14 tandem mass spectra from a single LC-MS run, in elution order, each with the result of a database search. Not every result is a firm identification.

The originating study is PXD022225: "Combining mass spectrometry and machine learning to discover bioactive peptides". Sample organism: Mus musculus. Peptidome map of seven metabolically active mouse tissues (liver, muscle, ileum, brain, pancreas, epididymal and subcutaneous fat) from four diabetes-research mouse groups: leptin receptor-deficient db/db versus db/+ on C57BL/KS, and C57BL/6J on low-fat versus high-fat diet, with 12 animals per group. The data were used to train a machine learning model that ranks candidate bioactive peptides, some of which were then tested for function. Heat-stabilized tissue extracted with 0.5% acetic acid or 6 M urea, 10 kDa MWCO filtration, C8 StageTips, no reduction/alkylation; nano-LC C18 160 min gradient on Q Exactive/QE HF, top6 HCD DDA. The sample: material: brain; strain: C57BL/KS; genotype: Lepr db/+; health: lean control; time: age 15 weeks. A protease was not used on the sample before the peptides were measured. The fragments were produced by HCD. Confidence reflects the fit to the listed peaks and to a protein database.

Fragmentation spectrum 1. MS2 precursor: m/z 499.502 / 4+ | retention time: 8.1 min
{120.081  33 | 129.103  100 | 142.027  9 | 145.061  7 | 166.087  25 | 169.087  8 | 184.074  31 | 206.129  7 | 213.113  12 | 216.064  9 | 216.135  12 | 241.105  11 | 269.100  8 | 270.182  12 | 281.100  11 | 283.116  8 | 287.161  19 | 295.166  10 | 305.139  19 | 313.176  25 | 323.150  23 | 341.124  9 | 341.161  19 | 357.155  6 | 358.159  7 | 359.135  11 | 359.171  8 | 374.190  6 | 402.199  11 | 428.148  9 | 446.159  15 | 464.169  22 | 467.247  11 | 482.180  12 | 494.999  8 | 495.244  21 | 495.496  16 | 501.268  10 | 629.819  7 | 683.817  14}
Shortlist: {"SGKEVKGEEKGENQNSKF": "90%"}
Matched peaks:
120.081: Imm-F
145.061: b2
166.087: y1
357.155: internal-NQN
402.199: b4
494.999: p-H2O(4+)
495.244: p-NH3(4+)
495.496: p-NH3(4+) M+1
501.268: b5
629.819: b12(2+)
683.817: y12(2+)

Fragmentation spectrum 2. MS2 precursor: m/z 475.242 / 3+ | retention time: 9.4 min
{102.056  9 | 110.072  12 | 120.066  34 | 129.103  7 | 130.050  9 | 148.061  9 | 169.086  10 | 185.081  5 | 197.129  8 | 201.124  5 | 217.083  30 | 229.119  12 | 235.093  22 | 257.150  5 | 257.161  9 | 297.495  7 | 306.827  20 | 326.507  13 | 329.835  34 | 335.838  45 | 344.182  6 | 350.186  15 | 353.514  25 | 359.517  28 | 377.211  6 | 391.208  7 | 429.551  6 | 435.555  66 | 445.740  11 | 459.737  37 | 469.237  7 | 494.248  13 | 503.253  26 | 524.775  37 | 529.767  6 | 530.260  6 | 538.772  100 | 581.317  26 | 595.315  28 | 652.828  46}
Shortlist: {"GRGREPGAHSALDT": "90%"}
Matched peaks:
102.056: y1-H2O
110.072: Imm-H
120.066: y1
201.124: internal-LD-CO
217.083: y2-H2O
229.119: internal-LD
235.093: y2
391.208: b8(2+)
459.737: b9(2+)
469.237: p-H2O(3+)
494.248: b10-H2O(2+)
503.253: b10(2+)
529.767: b11-H2O(2+)
530.260: b11-NH3(2+)
538.772: b11(2+)
595.315: b12(2+)
652.828: b13(2+)

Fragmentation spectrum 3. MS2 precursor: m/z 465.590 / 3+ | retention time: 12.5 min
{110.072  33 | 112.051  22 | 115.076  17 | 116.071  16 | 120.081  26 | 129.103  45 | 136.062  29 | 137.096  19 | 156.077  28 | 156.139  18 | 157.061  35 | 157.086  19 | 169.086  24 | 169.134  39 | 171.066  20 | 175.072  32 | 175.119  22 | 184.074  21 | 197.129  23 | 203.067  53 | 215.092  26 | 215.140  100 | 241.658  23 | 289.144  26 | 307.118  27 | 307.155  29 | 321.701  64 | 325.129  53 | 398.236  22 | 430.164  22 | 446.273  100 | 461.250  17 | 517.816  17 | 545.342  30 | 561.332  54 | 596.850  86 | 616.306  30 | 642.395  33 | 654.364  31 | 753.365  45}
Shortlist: {"SDASVRHPVTVAR": "99%"}
Matched peaks:
110.072: Imm-H
169.134: internal-PV-CO
175.072: a2
175.119: y1
197.129: internal-PV
203.067: b2
321.701: y6(2+)
398.236: y11(3+)
446.273: y4
517.816: y9(2+)
545.342: y5
561.332: y10(2+)
596.850: y11(2+)
616.306: b6
642.395: y6
654.364: y12(2+)
753.365: b7

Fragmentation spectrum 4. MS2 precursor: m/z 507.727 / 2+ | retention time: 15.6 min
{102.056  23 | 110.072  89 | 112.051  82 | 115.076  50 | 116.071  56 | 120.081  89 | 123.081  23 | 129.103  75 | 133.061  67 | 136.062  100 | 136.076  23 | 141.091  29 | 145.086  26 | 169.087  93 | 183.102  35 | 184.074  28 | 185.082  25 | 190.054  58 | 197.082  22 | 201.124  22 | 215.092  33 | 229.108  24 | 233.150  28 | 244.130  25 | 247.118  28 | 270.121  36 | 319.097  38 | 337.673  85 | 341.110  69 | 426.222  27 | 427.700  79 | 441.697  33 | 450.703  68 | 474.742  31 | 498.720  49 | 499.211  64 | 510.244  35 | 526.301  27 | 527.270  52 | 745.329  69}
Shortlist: {"[-17.0265]-QGGDFTRHN": "99%"}
Matched peaks:
110.072: Imm-H
120.081: Imm-F
133.061: y1
270.121: y2
337.673: y5(2+)
341.110: b4
426.222: y3
441.697: b8(2+)
498.720: p-H2O(2+)
499.211: p-NH3(2+)
510.244: y4-NH3
527.270: y4
745.329: b7

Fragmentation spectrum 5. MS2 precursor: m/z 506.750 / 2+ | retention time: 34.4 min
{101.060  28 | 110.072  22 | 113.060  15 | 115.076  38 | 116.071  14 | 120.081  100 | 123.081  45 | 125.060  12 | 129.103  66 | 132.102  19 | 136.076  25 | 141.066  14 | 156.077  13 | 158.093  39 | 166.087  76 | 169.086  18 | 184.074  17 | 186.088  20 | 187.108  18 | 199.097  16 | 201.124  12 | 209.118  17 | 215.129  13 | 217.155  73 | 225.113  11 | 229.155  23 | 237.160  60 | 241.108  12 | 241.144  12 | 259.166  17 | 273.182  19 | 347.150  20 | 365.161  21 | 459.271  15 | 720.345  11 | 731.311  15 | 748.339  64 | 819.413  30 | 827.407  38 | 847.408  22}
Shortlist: {"NAYRENVF": "90%"}
Matched peaks:
120.081: Imm-F
136.076: Imm-Y
158.093: a2
166.087: y1
186.088: b2
720.345: a6
731.311: b6-NH3
748.339: b6
819.413: a7
827.407: y6
847.408: b7

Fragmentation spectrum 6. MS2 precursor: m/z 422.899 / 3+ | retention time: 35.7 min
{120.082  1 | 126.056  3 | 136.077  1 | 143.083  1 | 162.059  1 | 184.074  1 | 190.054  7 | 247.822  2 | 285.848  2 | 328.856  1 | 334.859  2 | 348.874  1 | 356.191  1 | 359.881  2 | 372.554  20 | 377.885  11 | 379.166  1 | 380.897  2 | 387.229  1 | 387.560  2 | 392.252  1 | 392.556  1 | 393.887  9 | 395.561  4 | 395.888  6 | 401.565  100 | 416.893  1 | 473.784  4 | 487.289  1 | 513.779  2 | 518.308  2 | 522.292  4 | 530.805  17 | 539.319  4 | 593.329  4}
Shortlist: {"[+42.0106]-M[+15.9949]NYLRRRLS": "60%", "none of these": "40%"}
Matched peaks:
136.077: Imm-Y
162.059: a1
190.054: b1
359.881: y8(3+)
392.252: y6-NH3(2+)
401.565: p-CH4SO(3+)
416.893: p-H2O(3+)
473.784: y7-NH3(2+)
530.805: y8-NH3(2+)
539.319: y8(2+)

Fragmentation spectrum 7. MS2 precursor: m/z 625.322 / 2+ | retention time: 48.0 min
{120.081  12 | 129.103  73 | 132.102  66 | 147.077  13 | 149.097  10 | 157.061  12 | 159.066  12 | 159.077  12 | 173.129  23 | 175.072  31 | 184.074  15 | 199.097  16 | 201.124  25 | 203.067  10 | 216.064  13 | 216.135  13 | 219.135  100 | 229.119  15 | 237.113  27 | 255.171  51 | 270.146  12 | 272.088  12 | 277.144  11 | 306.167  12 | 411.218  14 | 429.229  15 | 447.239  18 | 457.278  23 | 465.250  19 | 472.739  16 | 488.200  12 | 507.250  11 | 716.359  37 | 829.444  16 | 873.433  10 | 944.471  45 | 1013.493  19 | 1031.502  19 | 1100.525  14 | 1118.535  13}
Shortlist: {"ASKGLGSDLDSSL": "99%"}
Matched peaks:
132.102: y1
147.077: internal-SS-CO
157.061: internal-SS-H2O
159.077: b2
175.072: internal-SS
201.124: y2-H2O
203.067: internal-SD
216.135: internal-SK
219.135: y2
229.119: internal-DL
270.146: b3-NH3
306.167: y3
457.278: b5
472.739: b10(2+)
507.250: b11-H2O(2+)
716.359: b8
829.444: b9
944.471: b10
1013.493: b11-H2O
1031.502: b11
1100.525: b12-H2O
1118.535: b12

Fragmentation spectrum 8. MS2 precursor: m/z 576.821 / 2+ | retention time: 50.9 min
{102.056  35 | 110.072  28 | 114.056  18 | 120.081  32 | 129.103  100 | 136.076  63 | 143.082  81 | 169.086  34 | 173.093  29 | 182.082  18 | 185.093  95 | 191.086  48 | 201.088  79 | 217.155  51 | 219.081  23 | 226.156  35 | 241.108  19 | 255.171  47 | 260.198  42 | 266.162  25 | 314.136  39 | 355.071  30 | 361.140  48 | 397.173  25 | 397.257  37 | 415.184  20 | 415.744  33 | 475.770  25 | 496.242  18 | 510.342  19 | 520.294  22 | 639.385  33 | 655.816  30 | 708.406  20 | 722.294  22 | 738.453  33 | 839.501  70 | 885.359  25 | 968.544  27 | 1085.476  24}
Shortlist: {"[+42.0106]-AAETVELHKL": "99%"}
Matched peaks:
102.056: Imm-E
110.072: Imm-H
114.056: b1
185.093: b2
260.198: y2
314.136: b3
397.173: b4-H2O
397.257: y3
415.184: b4
475.770: y8-H2O(2+)
496.242: b5-H2O
510.342: y4
520.294: y9(2+)
639.385: y5
738.453: y6
839.501: y7
968.544: y8

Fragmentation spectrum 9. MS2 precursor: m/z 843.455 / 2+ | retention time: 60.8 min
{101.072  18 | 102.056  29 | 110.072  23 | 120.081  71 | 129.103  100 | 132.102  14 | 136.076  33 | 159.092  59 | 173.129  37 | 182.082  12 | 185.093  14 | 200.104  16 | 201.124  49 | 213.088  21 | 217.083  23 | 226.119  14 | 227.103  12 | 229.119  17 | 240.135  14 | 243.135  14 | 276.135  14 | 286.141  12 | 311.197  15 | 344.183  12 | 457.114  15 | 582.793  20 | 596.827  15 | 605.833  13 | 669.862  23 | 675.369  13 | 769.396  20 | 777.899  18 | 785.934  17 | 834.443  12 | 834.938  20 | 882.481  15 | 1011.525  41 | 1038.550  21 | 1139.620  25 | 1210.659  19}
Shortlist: {"DLGAARANLEKAQSEL": "90%"}
Matched peaks:
101.072: Imm-Q
102.056: Imm-E
132.102: y1
200.104: internal-GAA
201.124: a2
229.119: b2
243.135: y2-H2O
286.141: b3
596.827: b12-H2O(2+)
605.833: b12(2+)
669.862: b13(2+)
675.369: y6
769.396: b8
777.899: b15(2+)
785.934: y15(2+)
834.443: p-H2O(2+)
834.938: p-NH3(2+)
882.481: b9
1011.525: b10
1139.620: b11
1210.659: b12

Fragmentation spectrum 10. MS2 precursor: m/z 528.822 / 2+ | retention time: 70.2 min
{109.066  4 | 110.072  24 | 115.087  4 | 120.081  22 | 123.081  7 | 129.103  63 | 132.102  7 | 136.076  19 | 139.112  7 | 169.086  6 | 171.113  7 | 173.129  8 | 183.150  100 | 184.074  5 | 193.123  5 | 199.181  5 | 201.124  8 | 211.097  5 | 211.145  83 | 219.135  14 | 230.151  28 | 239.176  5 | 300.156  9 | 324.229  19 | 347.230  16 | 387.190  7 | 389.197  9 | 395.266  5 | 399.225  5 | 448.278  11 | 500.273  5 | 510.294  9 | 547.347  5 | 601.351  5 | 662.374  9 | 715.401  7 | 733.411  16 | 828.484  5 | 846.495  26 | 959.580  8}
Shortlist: {"PLLADVTKSL": "99%"}
Matched peaks:
132.102: y1
183.150: a2
201.124: y2-H2O
211.145: b2
219.135: y2
230.151: internal-TK
300.156: internal-LAD
324.229: b3
347.230: y3
387.190: internal-ADVT
395.266: b4
399.225: internal-LADV
448.278: y4
510.294: b5
547.347: y5
662.374: y6
715.401: y7-H2O
733.411: y7
828.484: y8-H2O
846.495: y8
959.580: y9

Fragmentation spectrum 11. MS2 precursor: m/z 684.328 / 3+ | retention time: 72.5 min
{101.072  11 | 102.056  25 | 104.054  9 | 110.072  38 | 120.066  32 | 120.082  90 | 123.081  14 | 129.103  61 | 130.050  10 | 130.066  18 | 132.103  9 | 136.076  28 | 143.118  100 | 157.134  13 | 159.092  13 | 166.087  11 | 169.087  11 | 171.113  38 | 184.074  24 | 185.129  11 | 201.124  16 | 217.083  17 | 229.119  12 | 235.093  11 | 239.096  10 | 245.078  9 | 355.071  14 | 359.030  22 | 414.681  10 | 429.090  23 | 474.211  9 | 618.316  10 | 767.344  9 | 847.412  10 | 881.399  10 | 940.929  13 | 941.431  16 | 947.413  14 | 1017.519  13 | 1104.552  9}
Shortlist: {"AVFLRDWESPYSHDLDT": "90%"}
Matched peaks:
102.056: y1-H2O
110.072: Imm-H
120.066: y1
120.082: Imm-F
136.076: Imm-Y
143.118: a2
159.092: Imm-W
171.113: b2
201.124: internal-DL-CO
217.083: y2-H2O
229.119: internal-DL
235.093: y2
474.211: y8(2+)
940.929: y15(2+)
941.431: y15(2+) M+1
947.413: y8
1017.519: b8
1104.552: b9

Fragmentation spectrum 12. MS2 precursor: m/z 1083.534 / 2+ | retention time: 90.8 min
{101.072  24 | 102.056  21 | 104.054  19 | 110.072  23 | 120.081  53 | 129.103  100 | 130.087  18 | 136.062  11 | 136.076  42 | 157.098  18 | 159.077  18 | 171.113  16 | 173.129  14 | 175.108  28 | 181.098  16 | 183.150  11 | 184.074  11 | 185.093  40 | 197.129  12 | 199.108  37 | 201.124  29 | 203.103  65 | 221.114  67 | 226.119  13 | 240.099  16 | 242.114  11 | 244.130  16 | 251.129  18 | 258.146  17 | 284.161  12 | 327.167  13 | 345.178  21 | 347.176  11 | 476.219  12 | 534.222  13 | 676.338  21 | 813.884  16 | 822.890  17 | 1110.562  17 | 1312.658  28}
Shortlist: {"TTPTYGDLNHLVSATMSGVTT": "60%", "none of these": "40%"}
Matched peaks:
102.056: y1-H2O
104.054: Imm-M
110.072: Imm-H
136.076: Imm-Y
175.108: a2
185.093: b2-H2O
203.103: b2
221.114: y2
226.119: internal-SGV-H2O
244.130: internal-SGV
258.146: internal-VSA
345.178: internal-SGVT
534.222: internal-PTYGD
1312.658: b12

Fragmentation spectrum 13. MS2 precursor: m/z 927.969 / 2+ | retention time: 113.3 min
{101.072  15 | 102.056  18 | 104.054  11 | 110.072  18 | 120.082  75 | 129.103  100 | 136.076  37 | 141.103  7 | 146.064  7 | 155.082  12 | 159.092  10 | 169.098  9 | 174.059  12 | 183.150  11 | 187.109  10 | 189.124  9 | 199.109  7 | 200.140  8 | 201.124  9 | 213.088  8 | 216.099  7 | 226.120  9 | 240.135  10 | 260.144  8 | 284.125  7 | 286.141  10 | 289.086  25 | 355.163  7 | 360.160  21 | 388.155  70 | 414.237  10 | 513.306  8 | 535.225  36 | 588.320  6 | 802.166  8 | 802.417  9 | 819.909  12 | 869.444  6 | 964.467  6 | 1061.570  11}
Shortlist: {"[+42.0106]-MDVFMKGLSMAKEGVVA": "90%"}
Matched peaks:
102.056: Imm-E
104.054: Imm-M
120.082: Imm-F
146.064: a1
174.059: b1
189.124: y2
200.140: internal-AK
201.124: internal-LS
260.144: internal-MK
286.141: internal-EGV
289.086: b2
360.160: a3
388.155: b3
414.237: internal-KEGV
535.225: b4
964.467: b8
1061.570: y11

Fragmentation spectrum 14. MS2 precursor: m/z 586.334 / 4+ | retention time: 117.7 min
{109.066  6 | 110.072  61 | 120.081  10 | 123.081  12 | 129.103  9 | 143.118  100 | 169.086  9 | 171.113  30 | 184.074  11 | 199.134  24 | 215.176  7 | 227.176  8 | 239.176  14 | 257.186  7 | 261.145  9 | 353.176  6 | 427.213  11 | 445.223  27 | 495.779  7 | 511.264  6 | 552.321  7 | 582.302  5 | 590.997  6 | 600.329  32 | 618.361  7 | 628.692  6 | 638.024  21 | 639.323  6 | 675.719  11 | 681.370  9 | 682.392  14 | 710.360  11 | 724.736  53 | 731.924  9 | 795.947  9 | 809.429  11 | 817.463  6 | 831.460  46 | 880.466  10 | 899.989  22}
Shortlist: {"AVPRGEAAGAVQELARALAHLLE": "90%"}
Matched peaks:
110.072: Imm-H
143.118: a2
171.113: b2
227.176: internal-LL
261.145: y2
511.264: internal-PRGEA
582.302: internal-PRGEAA
618.361: y11(2+)
681.370: b7
682.392: y12(2+)
724.736: y21(3+)
731.924: y13(2+)
795.947: y15(2+)
809.429: b9
880.466: b10